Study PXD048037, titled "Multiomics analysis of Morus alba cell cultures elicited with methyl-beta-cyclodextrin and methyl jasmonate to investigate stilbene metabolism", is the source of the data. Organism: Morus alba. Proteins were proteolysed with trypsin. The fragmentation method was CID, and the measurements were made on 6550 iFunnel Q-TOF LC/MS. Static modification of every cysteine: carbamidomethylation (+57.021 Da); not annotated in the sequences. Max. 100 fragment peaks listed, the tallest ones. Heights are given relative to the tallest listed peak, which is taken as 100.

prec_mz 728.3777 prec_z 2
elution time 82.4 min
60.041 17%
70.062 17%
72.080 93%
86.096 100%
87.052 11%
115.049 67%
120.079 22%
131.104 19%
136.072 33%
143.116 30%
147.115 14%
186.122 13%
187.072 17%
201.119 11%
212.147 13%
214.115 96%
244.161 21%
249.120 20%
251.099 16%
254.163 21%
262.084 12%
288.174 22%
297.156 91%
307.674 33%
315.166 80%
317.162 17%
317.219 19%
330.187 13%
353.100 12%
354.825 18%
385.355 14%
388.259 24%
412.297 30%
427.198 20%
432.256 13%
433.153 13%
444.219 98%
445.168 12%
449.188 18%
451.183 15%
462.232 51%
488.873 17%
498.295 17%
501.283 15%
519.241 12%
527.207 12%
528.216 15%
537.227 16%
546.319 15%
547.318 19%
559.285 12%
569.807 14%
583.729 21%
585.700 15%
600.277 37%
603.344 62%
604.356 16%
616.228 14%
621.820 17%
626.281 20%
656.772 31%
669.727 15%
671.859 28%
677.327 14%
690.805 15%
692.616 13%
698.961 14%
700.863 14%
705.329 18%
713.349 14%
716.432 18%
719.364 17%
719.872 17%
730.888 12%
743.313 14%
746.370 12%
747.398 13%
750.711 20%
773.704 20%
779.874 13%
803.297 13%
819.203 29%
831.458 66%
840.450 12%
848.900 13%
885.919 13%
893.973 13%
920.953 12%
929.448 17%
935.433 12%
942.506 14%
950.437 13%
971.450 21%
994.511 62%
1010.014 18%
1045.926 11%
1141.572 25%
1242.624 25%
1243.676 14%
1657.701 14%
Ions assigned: 147.115 [y1 +K], 317.219 [y3 +GL], 388.259 [y4 +A], 546.319 [y6 +SA], 603.344 [y7 +G], 716.432 [y8 +L], 831.458 [y9 +D], 994.511 [y10 +Y], 1141.572 [y11 +F], 1242.624 [y12 +T], 621.820 [y12(2+)], 115.049 [b1 +(+43.01)-A], 214.115 [b2 +V], 315.166 [b3 +T], 462.232 [b4 +F], 297.156 [b3-H2O], 444.219 [b4-H2O], 186.122 [a2], 719.364 [prec-H2O(2+)], 719.872 [prec-NH3(2+)], 72.080 [imm(V)], 86.096 [imm(L/I)], 120.079 [imm(F)]
Potential peptides:
- (+43.01)-AVTFYDLGSAAGLK | 90%
Mods: carbamylation on the N-terminus | Formula: C66H102N16O21 | Precursor error: +0.2 ppm | Intensity explained: 46% | Bond coverage: 11 of 13 | Observed mass: 1454.741 Da